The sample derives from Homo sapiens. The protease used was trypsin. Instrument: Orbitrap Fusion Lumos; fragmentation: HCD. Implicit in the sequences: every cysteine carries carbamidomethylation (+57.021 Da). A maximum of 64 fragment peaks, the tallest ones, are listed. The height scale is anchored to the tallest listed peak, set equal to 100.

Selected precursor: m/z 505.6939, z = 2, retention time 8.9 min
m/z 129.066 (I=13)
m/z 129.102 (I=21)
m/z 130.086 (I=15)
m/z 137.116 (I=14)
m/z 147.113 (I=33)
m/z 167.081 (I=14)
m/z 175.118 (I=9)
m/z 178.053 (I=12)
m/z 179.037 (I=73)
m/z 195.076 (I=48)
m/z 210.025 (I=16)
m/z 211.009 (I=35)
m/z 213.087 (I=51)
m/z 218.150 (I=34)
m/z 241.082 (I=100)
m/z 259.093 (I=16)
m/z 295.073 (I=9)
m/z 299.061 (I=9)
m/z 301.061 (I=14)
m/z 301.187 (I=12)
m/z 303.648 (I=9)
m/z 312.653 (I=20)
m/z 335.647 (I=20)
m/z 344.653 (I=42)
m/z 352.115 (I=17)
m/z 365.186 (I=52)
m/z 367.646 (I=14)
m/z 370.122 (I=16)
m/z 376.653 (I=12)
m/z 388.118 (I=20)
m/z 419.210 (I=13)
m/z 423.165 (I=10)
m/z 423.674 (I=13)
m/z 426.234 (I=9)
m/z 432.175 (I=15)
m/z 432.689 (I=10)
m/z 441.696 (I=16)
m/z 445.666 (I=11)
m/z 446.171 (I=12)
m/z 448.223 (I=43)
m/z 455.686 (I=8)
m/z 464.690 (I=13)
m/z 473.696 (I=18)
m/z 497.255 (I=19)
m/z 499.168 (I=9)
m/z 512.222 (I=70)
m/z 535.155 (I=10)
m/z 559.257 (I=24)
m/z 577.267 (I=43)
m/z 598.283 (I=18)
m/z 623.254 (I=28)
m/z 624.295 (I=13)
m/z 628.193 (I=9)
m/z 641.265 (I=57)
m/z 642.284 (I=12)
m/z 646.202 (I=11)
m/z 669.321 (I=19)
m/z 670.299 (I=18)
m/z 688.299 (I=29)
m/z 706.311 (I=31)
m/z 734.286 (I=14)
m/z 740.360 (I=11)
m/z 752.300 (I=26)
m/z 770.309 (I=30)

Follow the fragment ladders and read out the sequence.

Precursor m/z = 505.6939, charge = 2+, neutral mass = 1009.373 Da.

Here is the y series, read from the C-terminus and starting from water plus a proton (19.018):
y1 147.113: +128.095 = K
y2 218.150: +71.037 = A
y3 365.186: +147.036 = M(+15.99)
y4 512.222: +147.036 = M(+15.99)
y5 641.265: +129.043 = E
y6 770.309: +129.044 = E
The last y ion falls 240.07 short of MH+, which corresponds to a gap of unknown composition

b ladder (N-terminus first), start = proton (1.007):
b(n) 241.082: +240.075 = a gap of unknown composition
b(n) 370.122: +129.040 = E
b(n) 499.168: +129.046 = E
b(n) 646.202: +147.034 = M(+15.99)
Gap from the last b ion to MH+ - H2O: 346.17 = a gap of unknown composition

Reading, N- to C-terminus: <240.075>EEM(+15.99)M(+15.99)AK (unresolved stretches are given as masses).

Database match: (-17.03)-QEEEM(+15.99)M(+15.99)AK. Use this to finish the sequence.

The gap of 240.075 is (-17.03)-QE, calculated 240.075.
Peptide mass: 1009.373 Da (calculated).

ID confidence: near certain, 99%
Interpreted peaks: 147.113 y1, 218.150 y2, 365.186 y3, 512.222 y4, 641.265 y5, 770.309 y6, 241.082 b2, 370.122 b3, 499.168 b4, 646.202 b5, 129.102 y1-18, 130.086 y1-17, 301.187 y3-64, 448.223 y4-64, 577.267 y5-64, 623.254 y5-18, 706.311 y6-64, 752.300 y6-18, 376.653 y6-18(2+), 352.115 b3-18, 628.193 b5-18, 213.087 a2, 473.696 prec-64(2+)